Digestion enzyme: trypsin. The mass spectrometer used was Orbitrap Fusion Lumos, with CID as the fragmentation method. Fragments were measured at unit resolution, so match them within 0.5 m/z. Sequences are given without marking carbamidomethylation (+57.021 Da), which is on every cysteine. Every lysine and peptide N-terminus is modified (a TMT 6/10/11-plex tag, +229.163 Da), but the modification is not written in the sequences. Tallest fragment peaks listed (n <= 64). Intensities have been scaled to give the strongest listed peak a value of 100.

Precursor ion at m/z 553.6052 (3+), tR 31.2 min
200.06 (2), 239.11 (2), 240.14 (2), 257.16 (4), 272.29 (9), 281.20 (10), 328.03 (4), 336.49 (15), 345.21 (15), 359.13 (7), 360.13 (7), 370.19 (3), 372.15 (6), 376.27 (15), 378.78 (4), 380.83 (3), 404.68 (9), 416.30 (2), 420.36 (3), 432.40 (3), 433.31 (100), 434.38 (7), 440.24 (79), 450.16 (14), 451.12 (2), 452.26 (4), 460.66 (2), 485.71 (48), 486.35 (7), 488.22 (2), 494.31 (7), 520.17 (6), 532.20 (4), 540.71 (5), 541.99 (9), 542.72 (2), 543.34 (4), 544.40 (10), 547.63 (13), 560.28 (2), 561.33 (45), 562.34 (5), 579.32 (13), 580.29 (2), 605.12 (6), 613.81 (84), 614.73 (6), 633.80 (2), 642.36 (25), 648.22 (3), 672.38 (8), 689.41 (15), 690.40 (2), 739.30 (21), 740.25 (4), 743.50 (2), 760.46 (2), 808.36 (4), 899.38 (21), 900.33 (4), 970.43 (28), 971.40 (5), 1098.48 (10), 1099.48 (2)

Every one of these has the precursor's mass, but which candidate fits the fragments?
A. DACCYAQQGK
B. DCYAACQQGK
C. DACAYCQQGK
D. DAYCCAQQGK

Which one? D, DAYCCAQQGK.

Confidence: almost certain
Assigned peaks:
y3++: 281.20
b1: 345.21
y1: 376.27
y5++: 380.83
b2: 416.30
y2: 433.31
y2 isotope: 434.38
b5++: 450.16
y6++: 460.66
b6++: 485.71
y3-H2O: 543.34
y3-NH3: 544.40
prec-H2O+++: 547.63
y3: 561.33
y3 isotope: 562.34
b3: 579.32
b3 isotope: 580.29
b8++: 613.81
b9++: 642.36
y4-NH3: 672.38
y4: 689.41
y4 isotope: 690.40
b4: 739.30
b4 isotope: 740.25
y5: 760.46
b5: 899.38
b5 isotope: 900.33
b6: 970.43
b6 isotope: 971.40
b7: 1098.48
b7 isotope: 1099.48